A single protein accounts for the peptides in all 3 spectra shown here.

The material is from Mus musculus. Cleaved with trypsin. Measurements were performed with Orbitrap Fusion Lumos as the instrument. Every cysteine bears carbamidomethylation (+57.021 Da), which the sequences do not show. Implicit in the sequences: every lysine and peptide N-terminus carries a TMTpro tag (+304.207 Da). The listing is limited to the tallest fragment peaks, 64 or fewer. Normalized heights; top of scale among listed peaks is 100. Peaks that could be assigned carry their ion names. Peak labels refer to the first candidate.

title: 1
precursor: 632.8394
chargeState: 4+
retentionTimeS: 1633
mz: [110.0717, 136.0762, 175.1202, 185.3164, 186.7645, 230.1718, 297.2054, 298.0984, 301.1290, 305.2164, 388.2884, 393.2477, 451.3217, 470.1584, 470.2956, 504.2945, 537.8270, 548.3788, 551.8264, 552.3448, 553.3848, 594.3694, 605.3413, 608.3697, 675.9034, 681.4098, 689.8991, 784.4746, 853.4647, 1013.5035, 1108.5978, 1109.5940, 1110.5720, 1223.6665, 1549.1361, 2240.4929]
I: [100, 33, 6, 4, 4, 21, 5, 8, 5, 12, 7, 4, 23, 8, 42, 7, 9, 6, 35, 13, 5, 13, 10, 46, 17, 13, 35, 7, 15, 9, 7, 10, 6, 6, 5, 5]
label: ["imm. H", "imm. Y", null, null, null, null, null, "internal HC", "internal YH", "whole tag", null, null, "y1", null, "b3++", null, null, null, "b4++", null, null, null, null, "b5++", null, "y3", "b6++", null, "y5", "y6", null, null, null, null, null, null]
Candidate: KSDYLYHCGDETK
Certainty: very strong

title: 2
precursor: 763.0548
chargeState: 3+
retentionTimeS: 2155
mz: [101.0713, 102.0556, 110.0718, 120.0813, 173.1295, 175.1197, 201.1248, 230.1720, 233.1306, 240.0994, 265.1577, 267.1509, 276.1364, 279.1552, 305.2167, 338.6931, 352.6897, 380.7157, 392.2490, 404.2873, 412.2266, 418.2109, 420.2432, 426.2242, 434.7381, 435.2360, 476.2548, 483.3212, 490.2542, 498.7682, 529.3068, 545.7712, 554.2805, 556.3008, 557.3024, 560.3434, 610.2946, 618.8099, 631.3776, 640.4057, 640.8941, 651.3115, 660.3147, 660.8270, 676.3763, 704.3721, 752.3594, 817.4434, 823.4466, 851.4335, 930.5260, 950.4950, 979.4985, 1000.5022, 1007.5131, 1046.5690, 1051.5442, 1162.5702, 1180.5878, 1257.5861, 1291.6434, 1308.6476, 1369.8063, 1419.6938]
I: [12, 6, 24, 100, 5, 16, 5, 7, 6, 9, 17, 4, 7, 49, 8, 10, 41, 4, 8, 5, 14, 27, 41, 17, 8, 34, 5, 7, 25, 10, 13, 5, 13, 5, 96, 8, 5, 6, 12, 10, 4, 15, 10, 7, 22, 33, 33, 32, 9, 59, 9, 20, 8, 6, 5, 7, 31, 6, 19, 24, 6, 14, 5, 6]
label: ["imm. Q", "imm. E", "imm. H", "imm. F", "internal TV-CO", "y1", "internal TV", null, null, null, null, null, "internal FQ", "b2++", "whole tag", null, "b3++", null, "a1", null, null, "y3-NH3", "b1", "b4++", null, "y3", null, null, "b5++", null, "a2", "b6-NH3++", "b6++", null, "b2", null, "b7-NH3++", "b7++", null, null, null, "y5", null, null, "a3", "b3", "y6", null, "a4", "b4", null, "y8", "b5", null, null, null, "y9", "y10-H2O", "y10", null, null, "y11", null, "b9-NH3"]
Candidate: DHFFQQETVVTSEPYR
Certainty: very strong

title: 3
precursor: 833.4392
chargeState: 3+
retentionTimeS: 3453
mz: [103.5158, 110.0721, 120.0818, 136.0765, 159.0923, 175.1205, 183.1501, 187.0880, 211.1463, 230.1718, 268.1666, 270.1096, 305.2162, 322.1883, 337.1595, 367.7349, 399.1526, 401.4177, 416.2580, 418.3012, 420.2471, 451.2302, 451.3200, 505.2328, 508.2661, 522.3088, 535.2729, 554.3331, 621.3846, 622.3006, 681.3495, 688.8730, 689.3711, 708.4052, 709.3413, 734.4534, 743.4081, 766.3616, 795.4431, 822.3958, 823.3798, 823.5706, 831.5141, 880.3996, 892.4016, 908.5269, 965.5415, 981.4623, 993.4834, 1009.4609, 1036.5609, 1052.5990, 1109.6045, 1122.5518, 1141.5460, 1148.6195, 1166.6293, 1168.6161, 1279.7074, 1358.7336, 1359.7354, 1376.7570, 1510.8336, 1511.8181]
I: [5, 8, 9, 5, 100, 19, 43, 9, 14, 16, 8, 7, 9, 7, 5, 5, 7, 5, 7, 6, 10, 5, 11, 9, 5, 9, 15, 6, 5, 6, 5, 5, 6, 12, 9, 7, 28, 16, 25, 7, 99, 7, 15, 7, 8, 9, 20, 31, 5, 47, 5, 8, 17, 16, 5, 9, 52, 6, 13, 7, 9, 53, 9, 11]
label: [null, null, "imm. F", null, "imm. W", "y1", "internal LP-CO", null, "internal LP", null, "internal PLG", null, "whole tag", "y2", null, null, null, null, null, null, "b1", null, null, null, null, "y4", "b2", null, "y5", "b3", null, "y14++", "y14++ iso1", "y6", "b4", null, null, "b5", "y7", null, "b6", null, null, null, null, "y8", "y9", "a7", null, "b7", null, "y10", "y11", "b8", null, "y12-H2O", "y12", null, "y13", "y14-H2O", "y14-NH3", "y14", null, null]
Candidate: DDSSGGWLPLGGSGLSSVTVFR
Certainty: very strong

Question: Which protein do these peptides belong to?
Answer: Sprouty-related, EVH1 domain-containing protein 1 (Spred1, Q924S8).

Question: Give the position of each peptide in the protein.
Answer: DDSSGGWLPLGGSGLSSVTVFR (25-46), DHFFQQETVVTSEPYR (155-170), KSDYLYHCGDETK (290-302).

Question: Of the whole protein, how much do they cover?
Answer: The covered part amounts to 51 of 444 residues (11%).